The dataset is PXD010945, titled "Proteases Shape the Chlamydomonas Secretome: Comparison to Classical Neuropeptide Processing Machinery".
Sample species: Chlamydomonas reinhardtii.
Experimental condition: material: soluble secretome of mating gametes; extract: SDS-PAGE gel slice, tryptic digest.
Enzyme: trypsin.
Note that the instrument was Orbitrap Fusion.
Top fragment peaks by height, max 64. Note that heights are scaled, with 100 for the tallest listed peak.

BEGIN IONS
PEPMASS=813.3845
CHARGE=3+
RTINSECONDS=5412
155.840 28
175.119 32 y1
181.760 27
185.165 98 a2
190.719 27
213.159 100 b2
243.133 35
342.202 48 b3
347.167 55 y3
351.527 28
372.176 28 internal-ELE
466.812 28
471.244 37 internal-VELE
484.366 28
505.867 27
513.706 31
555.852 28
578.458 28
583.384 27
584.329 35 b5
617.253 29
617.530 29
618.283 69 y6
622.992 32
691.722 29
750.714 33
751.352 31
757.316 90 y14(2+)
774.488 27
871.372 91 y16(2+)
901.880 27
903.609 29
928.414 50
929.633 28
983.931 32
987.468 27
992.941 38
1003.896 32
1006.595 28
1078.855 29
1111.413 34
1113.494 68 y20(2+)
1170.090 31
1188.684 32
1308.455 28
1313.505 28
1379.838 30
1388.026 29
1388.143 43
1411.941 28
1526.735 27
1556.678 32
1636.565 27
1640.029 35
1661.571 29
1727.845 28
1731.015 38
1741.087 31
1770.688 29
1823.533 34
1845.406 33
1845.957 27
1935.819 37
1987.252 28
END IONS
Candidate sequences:
- IVELEILDSDNDNNHVGVDGDR 90%
Modified residues: none
Elemental formula: C100H160N30O41
Monoisotopic mass: 2437.1357 Da
Precursor error: -1.7 ppm
Explained intensity: 32%
Backbone bonds with an ion: 8 of 21
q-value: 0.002
Neutral mass: 2437.132 Da
Order not fixed by the main ion series: I1-V2, L4-E5, L7-D8, S9-V16, G17-D19, G20-D21